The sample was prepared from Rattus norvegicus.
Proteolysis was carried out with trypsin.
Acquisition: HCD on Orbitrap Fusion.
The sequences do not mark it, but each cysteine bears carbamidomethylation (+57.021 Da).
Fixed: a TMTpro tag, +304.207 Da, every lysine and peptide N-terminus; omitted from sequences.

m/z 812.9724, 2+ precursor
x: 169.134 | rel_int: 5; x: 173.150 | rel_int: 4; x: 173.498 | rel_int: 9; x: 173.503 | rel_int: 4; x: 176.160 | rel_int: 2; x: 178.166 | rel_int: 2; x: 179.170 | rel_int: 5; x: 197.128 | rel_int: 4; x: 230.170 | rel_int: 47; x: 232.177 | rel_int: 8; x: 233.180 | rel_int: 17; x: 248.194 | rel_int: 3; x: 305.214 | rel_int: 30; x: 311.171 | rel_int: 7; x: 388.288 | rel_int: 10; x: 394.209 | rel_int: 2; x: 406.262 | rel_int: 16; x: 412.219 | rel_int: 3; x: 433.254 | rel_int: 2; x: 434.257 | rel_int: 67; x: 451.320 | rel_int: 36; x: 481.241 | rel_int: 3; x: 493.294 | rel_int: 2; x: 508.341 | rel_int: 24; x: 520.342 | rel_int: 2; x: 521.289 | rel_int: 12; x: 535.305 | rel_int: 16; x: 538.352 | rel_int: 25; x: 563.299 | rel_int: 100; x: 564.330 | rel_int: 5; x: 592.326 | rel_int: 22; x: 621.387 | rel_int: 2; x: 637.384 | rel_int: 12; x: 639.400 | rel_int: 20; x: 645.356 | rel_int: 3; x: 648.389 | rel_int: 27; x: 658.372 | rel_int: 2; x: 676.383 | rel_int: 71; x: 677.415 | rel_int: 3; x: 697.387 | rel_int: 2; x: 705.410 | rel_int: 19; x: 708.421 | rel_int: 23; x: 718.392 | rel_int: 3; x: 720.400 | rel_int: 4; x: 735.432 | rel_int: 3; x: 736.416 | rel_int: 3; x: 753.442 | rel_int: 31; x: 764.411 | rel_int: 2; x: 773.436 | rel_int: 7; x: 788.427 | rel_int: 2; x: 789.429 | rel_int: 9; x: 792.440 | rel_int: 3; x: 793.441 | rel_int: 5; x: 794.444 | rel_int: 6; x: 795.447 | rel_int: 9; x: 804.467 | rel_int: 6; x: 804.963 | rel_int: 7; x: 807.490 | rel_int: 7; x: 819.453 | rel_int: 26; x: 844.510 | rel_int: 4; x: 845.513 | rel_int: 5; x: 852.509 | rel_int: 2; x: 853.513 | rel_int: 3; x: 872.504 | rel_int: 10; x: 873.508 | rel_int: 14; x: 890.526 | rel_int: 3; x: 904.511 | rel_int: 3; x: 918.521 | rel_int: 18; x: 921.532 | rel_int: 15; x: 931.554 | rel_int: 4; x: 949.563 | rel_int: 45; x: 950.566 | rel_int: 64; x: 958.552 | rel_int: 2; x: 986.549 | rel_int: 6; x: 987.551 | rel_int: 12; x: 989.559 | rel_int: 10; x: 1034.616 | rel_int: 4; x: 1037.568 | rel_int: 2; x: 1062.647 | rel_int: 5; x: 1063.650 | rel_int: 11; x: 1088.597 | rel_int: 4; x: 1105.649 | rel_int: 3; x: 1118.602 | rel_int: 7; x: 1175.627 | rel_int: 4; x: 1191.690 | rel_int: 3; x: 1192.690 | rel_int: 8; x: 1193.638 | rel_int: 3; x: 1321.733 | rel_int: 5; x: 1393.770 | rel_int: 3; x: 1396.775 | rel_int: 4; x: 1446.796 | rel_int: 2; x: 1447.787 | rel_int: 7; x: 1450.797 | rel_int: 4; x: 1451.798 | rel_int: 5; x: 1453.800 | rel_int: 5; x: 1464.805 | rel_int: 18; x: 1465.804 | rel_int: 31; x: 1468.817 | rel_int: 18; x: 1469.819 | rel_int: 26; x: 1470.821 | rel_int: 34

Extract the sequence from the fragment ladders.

The precursor ion (m/z 812.9724, charge 2+) has a neutral mass of 1623.930 Da.

From a start of water plus a proton (19.018), the y ions read from the C-terminal end:
y1 451.320: +432.302 = K(+304.21)
y2 538.352: +87.032 = S
y3 639.400: +101.048 = T
y4 753.442: +114.042 = N
y5 852.509: +99.067 = V
y6 949.563: +97.054 = P
y7 1062.647: +113.084 = L/I
y8 1191.690: +129.043 = E
Mass difference, last y ion to MH+: 433.25 = E with the terminal +304.21

b-ion ladder, read starting at the N-terminus, from a single proton (1.007):
b1 434.257: +433.250 = E with the terminal +304.21
b2 563.299: +129.042 = E
b3 676.383: +113.084 = L/I
b4 773.436: +97.053 = P
b5 872.504: +99.068 = V
b6 986.549: +114.045 = N
Last b ion to MH+ minus water: 620.38 = a gap of unknown composition

Matched to EELPVNTSK, 1623.933 Da calc. The mass differences alone cannot distinguish L from I.

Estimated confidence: high, 99%
Labelled peaks:
  169.134 int PV-CO
  197.128 int PV
  305.214 whole tag
  311.171 int PVN
  406.262 a1
  412.219 int PVNT
  434.257 b1
  451.320 y1
  520.342 y2-H2O
  535.305 a2
  538.352 y2
  563.299 b2
  621.387 y3-H2O
  639.400 y3
  648.389 a3
  658.372 b3-H2O
  676.383 b3
  735.432 y4-H2O
  736.416 y4-NH3
  753.442 y4
  773.436 b4
  804.467 prec-NH3²⁺
  804.963 prec-NH3²⁺ isotope
  844.510 a5
  852.509 y5
  872.504 b5
  931.554 y6-H2O
  949.563 y6
  958.552 a6
  986.549 b6
  1062.647 y7
  1191.690 y8
Another precursor seems to contribute: ESAINVAEGK [z=2] - y2 508.341, b2 521.289, b3 592.326, y3 637.384, b4 705.410, y4 708.421, y5 807.490, b5 819.453, b6 918.521, y6 921.532, b7 989.559, y7 1034.616, y8 1105.649, b8 1118.602, b9 1175.627, y9 1192.690